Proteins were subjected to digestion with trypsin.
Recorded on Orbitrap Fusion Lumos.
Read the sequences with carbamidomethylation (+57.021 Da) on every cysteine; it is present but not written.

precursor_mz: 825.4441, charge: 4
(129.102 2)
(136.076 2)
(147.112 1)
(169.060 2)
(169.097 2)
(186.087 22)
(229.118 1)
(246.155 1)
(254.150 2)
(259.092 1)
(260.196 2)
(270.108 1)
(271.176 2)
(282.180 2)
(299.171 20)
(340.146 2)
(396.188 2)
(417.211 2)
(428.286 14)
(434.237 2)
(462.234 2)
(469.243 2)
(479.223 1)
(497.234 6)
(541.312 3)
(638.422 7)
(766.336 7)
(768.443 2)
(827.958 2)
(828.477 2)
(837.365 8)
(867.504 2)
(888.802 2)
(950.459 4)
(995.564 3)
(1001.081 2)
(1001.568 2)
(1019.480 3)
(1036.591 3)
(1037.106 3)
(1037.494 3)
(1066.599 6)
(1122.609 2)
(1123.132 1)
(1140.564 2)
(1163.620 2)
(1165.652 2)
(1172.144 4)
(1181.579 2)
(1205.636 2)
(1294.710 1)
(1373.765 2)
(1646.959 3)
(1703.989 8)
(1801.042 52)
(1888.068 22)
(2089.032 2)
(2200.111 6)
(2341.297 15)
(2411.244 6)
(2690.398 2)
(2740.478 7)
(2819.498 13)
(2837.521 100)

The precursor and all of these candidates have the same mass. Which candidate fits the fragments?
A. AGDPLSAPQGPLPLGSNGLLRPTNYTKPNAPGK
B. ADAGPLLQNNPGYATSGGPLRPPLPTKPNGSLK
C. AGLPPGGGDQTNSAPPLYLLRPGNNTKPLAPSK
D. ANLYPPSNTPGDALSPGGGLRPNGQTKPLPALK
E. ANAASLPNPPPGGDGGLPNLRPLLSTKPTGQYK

D; ANLYPPSNTPGDALSPGGGLRPNGQTKPLPALK.

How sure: 99%
Interpreted peaks:
147.112: y1
260.196: y2
428.286: y4
638.422: y6
1646.959: y16
1703.989: y17
1801.042: y18
1888.068: y19
1001.081: y20++
1036.591: y21++
2341.297: y24
2740.478: y28
2837.521: y29
186.087: b2
299.171: b3
462.234: b4
129.102: y1-H2O
2819.498: y29-H2O
169.060: b2-NH3
1037.494: b10-H2O
271.176: a3
434.237: a4
169.097: internal PA
270.108: internal PGD
282.180: internal LPA
396.188: internal PPSN
497.234: internal PPSNT
136.076: immonium Y